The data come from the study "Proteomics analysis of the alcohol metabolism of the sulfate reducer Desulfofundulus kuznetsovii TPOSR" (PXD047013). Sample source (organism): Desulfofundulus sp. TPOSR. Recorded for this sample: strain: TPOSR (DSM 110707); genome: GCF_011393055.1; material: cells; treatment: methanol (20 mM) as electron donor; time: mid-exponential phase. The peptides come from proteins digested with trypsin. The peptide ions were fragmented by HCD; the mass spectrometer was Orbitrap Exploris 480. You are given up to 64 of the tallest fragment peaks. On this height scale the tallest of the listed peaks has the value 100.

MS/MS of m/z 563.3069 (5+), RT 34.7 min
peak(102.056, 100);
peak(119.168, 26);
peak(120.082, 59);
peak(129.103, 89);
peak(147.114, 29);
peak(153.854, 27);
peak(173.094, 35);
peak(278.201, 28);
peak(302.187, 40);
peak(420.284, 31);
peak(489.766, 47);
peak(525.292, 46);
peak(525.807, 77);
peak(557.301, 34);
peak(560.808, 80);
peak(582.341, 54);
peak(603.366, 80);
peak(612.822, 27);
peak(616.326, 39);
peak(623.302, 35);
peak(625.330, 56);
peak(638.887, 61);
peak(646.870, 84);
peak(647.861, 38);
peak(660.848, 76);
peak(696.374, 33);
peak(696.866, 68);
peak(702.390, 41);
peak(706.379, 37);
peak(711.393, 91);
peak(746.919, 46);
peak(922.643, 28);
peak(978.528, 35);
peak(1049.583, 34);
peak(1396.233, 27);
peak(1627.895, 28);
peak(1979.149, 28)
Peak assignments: immonium E (102.06) | immonium F (120.08) | y1-H2O (129.10) | y1 (147.11) | y9++ (489.77) | y10++ (525.29) | b9++ (525.81) | y11++ (560.81) | b10++ (582.34) | y12-H2O++ (616.33) | y5 (623.30) | y12++ (625.33) | b11++ (646.87) | y13++ (660.85) | y14++ (696.37) | b12-H2O++ (702.39) | b12++ (711.39) | b13++ (746.92) | y9 (978.53) | y10 (1049.58)
Best candidate: ALKDQLRPQLEEAAEAAGLGKDFVDK (prob. 0.90)
PTMs: none
Calculated mass: 2811.4767 Da
Precursor error: +7.6 ppm
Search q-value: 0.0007
Precursor neutral mass: 2811.498 Da
Order taken from the database: A1-Q9, G18-K21, D22-D25